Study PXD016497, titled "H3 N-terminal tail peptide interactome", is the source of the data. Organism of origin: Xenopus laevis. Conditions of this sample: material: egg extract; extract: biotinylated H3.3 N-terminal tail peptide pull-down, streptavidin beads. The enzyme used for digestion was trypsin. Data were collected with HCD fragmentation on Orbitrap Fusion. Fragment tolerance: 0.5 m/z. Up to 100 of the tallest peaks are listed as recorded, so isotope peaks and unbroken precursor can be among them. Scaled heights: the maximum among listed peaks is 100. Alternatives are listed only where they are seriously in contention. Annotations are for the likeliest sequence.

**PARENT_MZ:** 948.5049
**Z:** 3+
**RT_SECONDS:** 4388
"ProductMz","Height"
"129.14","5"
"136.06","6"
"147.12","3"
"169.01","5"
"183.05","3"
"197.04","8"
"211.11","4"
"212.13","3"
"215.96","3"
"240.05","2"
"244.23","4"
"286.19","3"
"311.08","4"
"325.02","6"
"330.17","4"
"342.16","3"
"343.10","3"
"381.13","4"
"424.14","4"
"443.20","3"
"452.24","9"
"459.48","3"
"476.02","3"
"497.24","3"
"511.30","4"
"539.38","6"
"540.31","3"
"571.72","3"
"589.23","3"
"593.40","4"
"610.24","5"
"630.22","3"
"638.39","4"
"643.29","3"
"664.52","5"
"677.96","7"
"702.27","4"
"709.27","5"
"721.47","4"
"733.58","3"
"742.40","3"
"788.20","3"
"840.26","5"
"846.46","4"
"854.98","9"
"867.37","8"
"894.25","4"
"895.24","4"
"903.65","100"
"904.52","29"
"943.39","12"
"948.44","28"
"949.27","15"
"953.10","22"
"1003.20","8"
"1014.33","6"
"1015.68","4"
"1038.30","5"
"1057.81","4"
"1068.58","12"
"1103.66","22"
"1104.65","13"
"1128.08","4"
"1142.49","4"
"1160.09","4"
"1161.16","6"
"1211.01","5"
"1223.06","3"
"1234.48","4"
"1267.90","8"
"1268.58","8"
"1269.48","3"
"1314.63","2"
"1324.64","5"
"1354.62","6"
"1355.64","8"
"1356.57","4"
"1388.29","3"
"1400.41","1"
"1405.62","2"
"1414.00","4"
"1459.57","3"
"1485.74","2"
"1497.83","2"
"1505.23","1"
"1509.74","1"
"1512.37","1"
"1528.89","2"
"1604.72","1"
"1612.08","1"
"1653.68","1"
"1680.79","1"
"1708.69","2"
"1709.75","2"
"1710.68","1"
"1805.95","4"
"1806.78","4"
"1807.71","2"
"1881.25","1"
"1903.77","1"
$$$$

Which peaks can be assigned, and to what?
y5 = 589.23, y8 +PEQ = 943.39, y9 +A = 1014.33, y10 +K = 1142.49, y12 +PD = 1354.62, y12^2 = 677.96, y13^2 +E = 742.40, y15 +PQ = 1708.69, y15^2 = 854.98, y16 +P = 1805.95, y16^2 = 903.65, y17^2 +V = 953.10, y20^2 +AMV = 1103.66, y21^2 +L = 1160.09, b2 +VP = 197.04, b4 +IN = 424.14, b6 +TL = 638.39, b7 +A = 709.27, b8 +M = 840.26, b21^2 = 1128.08, a2 = 169.01, y15 M+1 = 1709.75, y16 M+1 = 1806.78

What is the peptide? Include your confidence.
{"VPINTLAMVVPPQEPDKAPEQLATER": "firm, 99%"}

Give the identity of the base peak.
The peak at m/z 903.65 is assigned to y16^2, which represents the last 16 residues (PPQEPDKAPEQLATER), charge 2+.

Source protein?
Ankyrin repeat and KH domain-containing protein 1 isoform X1 (LOC108710905, A0A1L8GXE6), residues 700 to 725.